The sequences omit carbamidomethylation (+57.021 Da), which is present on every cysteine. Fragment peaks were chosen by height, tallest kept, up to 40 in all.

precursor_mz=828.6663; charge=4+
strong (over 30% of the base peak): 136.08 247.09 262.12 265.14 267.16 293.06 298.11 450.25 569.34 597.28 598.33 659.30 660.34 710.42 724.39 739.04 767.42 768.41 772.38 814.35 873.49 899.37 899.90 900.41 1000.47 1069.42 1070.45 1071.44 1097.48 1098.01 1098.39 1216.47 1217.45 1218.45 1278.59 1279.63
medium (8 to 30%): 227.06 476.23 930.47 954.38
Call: HAGAIFLGYSTPEAVGDYLAGPNHTLPTSGAAR
Confidence: probable
Could also be: none in contention
PTMs: none; Chemical formula: C148H223N41O46; Theoretical neutral mass: 3310.6371 Da; Mass error: -0.3 ppm; Explained intensity: 38%; Backbone bonds with an ion: 11 of 32; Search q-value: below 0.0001
Assignments: b_8 (767.42), y_7 (659.30), immonium Y (136.08), b_6 (597.28), b_8 13C (768.41), b_7 (710.42), y_8 (772.38), y_18 2+ (899.37), y_22 2+ (1097.48), b_5 (450.25), y_7 13C (660.34), y_13 (1278.59), y_9 (873.49), b_9 (930.47)

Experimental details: Species: Trichodesmium erythraeum IMS101. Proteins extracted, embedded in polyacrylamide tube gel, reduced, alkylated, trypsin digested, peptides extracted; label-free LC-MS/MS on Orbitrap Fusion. Sample conditions: strain: IMS101. Proteolysis was carried out with trypsin. Spectra were acquired on Orbitrap Fusion. Fragment m/z values are accurate only to about 0.5.